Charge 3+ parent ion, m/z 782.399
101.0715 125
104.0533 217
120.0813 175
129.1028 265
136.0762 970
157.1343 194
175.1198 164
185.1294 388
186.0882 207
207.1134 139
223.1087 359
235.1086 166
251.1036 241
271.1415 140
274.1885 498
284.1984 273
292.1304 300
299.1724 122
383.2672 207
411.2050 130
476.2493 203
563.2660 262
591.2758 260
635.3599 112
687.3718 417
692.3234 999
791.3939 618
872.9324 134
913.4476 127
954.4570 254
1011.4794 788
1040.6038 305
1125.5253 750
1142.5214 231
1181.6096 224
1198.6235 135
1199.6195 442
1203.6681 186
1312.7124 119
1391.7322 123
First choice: IAVVITKDEAYMGYVTDSDVR
How sure: firm
Calculated mass: 2344.1621 Da; Matched intensity: 60%; Protein match: IMP cyclohydrolase (purO, Q6LXN9); Order taken from the database: I1-A2, I5-A10, S18-D19
Matched peaks:
101.0715 125 unknown
104.0533 217 imm M
120.0813 175 unknown
129.1028 265 unknown
136.0762 970 imm Y
157.1343 194 a2
175.1198 164 y1
185.1294 388 b2
186.0882 207 unknown
207.1134 139 internal AY-CO
223.1087 359 unknown
235.1086 166 internal AY
251.1036 241 unknown
271.1415 140 unknown
274.1885 498 y2
284.1984 273 b3
292.1304 300 unknown
299.1724 122 unknown
383.2672 207 b4
411.2050 130 unknown
476.2493 203 y4
563.2660 262 unknown
591.2758 260 y5
635.3599 112 unknown
687.3718 417 unknown
692.3234 999 y6
791.3939 618 y7
872.9324 134 unknown
913.4476 127 unknown
954.4570 254 y8
1011.4794 788 y9
1040.6038 305 b10
1125.5253 750 unknown
1142.5214 231 y10
1181.6096 224 unknown
1198.6235 135 unknown
1199.6195 442 unknown
1203.6681 186 b11
1312.7124 119 unknown
1391.7322 123 b13

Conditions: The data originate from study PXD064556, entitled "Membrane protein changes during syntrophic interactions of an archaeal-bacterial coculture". Species listed for the study: Nitratidesulfovibrio vulgaris str. Hildenborough and Methanococcus maripaludis S2. Recorded for this sample: material: whole cells; medium: CCMA medium, anaerobic, 37 °C; time: stationary phase. The digest was prepared with trypsin. MS2 spectra: HCD, acquired on Orbitrap Exploris 480.